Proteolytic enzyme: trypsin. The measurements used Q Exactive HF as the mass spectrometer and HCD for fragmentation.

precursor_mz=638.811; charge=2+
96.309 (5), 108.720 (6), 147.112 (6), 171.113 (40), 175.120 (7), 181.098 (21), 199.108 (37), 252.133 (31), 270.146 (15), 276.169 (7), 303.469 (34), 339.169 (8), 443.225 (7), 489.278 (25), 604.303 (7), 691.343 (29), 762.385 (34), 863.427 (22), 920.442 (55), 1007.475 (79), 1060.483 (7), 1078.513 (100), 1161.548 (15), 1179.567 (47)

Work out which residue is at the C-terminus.
Arginine [R].

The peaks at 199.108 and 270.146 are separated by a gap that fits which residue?
gap=71.038; residue=alanine (A); residue mass=71.037

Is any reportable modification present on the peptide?
None.

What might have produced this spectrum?
1. PTASGTASDNVTR, 99%

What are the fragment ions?
171.113: a2, 175.120: y1, 181.098: b2-H2O, 199.108: b2, 252.133: b3-H2O, 270.146: b3, 276.169: y2, 339.169: b4-H2O, 489.278: y4, 604.303: y5, 691.343: y6, 762.385: y7, 863.427: y8, 920.442: y9, 1007.475: y10, 1060.483: y11-H2O, 1078.513: y11, 1161.548: y12-H2O, 1179.567: y12

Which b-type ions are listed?
b2 and b3.

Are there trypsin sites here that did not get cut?
No, none.

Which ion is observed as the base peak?
The ion y11 gives the peak at m/z 1078.513; it corresponds to the last 11 residues (ASGTASDNVTR), charge 1+.

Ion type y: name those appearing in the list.
y1, y2, y4, y5, y6, y7, y8, y9, y10, y11 and y12.